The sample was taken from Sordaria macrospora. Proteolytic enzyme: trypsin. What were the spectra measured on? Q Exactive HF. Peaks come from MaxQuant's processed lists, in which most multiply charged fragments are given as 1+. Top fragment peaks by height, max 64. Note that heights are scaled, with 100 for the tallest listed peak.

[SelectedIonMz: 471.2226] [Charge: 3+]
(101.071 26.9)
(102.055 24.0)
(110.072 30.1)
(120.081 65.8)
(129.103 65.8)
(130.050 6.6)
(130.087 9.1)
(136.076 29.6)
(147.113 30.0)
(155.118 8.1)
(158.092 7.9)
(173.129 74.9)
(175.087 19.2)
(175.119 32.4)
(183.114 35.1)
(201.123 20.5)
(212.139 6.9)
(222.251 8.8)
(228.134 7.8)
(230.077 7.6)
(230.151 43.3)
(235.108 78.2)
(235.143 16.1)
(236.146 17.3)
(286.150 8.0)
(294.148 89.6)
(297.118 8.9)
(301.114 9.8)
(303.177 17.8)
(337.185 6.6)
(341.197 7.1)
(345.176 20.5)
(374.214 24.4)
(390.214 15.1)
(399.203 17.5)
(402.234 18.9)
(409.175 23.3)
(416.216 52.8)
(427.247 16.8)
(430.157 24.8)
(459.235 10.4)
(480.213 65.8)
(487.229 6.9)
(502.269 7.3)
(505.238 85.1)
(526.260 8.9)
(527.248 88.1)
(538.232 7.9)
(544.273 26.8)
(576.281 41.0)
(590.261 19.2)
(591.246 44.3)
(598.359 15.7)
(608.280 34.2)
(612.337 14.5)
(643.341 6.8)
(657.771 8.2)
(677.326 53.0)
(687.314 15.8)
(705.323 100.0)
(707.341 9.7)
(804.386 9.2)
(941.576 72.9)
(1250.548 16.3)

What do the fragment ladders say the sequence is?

Precursor neutral mass is 1410.646 Da (m/z 471.2226, charge state 3+).

The y ladder begins at 19.018 (water plus a proton) and is read from the C-terminus:
y1 147.113: +128.095 = K
y2 294.148: +147.035 = M(+15.99)
y3 409.175: +115.027 = D
y4 480.213: +71.038 = A
y5 608.280: +128.067 = Q
y6 707.341: +99.061 = V
Taking the last y ion from MH+ leaves 704.31 = residues left unassigned

For the b series, read from the N-terminus and start from a proton (1.007):
b? 390.214: +389.207 = residues left unassigned
b? 505.238: +115.024 = D
b? 576.281: +71.043 = A
b? 705.323: +129.042 = E
b? 804.386: +99.063 = V

Reading, N- to C-terminus: [gap 389.207]DAEVQADM(ox)K (unresolved stretches are given as masses).

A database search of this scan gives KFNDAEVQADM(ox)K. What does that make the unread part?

- KFN: calculated 389.206, observed 389.207
Calculated mass 1410.645 Da; observed 1410.646 Da.

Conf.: 0.99
Assignments:
101.071 imm. Q
102.055 imm. E
120.081 imm. F
129.103 y1-H2O
130.087 y1-NH3
147.113 y1
230.151 y2-CH4SO
294.148 y2
301.114 internal NDA
345.176 y3-CH4SO
390.214 b3
409.175 y3
416.216 y4-CH4SO
430.157 internal NDAE
480.213 y4
487.229 b4-H2O
505.238 b4
544.273 y5-CH4SO
576.281 b5
590.261 y5-H2O
591.246 y5-NH3
608.280 y5
643.341 y6-CH4SO
677.326 a6
687.314 b6-H2O
705.323 b6
707.341 y6
804.386 b7